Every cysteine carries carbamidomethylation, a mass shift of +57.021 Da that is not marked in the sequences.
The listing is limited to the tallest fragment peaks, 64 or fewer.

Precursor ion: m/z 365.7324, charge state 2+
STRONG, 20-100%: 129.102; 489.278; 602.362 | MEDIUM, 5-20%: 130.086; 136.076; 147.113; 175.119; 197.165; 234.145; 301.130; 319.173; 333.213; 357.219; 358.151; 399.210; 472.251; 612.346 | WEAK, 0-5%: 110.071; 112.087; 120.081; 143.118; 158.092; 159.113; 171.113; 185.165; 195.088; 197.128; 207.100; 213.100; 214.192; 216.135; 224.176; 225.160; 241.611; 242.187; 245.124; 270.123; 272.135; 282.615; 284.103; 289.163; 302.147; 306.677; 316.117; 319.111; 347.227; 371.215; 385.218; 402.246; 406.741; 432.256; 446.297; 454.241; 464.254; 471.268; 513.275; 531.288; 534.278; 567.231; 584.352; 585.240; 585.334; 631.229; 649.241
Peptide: KIGLGSR (0.98)
Mods: none
Chemical formula: C31H59N11O9
Explained intensity: 48%
Bonds covered: 5 of 6
Specificity: one end was not made by the enzyme
Stretches of unproven order: G5-S6
Peaks accounted for: [(489.278, "y5"), (602.362, "y6"), (175.119, "y1"), (357.219, "prec-17^2"), (319.173, "y3"), (472.251, "y5-17"), (302.147, "y3-17"), (432.256, "y4"), (224.176, "b2-18"), (158.092, "y1-17"), (112.087, "imm(R-17)"), (214.192, "a2"), (143.118, "int(IG-28)"), (242.187, "b2"), (585.334, "y6-17"), (225.160, "b2-17"), (471.268, "y5-18"), (171.113, "int(IG)"), (245.124, "y2-17"), (584.352, "y6-18")]

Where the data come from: Cleavage enzyme: trypsin. The fragmentation method was HCD, and the measurements were made on Orbitrap Exploris 480.